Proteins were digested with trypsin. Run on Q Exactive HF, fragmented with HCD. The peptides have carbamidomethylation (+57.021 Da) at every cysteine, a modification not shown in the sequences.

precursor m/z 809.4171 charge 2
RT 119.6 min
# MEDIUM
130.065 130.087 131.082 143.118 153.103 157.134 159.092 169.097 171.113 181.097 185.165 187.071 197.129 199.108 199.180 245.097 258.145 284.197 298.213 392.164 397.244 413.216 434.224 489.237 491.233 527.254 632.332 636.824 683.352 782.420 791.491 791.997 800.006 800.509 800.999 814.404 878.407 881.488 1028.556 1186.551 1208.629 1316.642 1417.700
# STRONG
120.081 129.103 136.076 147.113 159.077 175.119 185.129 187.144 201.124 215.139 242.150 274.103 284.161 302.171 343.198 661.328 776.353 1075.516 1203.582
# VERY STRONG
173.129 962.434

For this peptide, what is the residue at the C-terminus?
R = arginine.

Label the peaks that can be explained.
159.092: imm W, 173.129: a(2), 175.119: y(1), 201.124: b(2), 284.161: b(3)-18, 302.171: b(3), 343.198: int(TLQ), 397.244: b(4)-18, 489.237: y(4), 661.328: y(6), 776.353: y(7), 962.434: y(8), 1075.516: y(9), 1186.551: y(10)-17, 1203.582: y(10), 1417.700: y(12)

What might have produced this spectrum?
#1 TVTLQIWDTAGQER (confidence 99%)

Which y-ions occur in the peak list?
y1, y4, y6, y7, y8, y9, y10 and y12.

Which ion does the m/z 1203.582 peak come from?
At m/z 1203.582 the ion is y(10), which denotes the last 10 residues (QIWDTAGQER), charge 1+.